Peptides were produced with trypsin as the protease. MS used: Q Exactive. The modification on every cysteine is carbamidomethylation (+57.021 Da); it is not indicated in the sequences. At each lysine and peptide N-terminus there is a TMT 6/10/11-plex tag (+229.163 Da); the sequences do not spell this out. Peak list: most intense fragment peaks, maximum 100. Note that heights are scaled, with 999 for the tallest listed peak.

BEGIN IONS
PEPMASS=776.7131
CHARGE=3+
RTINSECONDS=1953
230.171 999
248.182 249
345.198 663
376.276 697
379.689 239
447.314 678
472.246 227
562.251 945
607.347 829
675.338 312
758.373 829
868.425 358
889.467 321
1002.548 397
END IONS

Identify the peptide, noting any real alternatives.
N[Deamidated]GCITIIGGGDTATCCAK [very high]

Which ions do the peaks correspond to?
230.171 is tag ion, 345.198 is b1, 376.276 is y1, 447.314 is y2, 562.251 is b3, 607.347 is y3, 675.338 is b4, 758.373 is b5-H2O, 868.425 is y5, 889.467 is b6, 1002.548 is b7